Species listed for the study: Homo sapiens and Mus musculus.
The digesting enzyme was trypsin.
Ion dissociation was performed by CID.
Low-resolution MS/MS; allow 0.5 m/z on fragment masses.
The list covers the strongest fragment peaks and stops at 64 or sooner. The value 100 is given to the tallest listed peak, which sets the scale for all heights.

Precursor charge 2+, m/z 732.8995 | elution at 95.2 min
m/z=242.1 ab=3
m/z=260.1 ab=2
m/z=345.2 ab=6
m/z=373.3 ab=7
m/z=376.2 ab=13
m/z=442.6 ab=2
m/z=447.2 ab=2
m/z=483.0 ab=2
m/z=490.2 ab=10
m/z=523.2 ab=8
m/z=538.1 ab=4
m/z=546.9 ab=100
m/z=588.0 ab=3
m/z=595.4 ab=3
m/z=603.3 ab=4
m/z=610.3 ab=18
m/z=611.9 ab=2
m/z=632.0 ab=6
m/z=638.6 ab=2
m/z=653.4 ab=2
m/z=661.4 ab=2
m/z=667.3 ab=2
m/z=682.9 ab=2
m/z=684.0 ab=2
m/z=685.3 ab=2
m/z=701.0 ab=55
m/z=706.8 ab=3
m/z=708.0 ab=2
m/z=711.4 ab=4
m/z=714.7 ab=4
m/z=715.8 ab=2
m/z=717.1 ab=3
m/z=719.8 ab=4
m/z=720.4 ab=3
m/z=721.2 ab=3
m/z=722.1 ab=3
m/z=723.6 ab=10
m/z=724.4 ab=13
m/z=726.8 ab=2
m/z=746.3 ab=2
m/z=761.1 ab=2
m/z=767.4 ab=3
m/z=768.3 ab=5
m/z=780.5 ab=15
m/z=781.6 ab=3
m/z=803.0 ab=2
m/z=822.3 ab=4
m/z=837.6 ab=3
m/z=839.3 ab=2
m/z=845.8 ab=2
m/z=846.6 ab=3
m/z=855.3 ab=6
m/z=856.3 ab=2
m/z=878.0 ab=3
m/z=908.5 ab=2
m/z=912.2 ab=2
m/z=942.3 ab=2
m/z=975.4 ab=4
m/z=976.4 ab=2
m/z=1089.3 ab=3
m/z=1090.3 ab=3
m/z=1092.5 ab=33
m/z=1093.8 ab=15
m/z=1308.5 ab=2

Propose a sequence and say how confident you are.
DSGLPSQGLSFK[TMT6plex] (confidence 0.99)

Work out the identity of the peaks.
546.9 y8++; 1092.5 y8+; 610.3 y3+; 780.5 y5+; 376.2 y1+; 723.6 prec-H2O++; 523.2 y2+; 345.2 a4+; 855.3 b9+; 603.3 y9++; 1089.3 b11+; 242.1 b3-H2O+; 781.6 y5+ isotope; 1090.3 b11+ isotope; 856.3 b9+ isotope; 685.3 b7+; 260.1 b3+; 667.3 b7-H2O+

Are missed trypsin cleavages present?
The peptide contains none.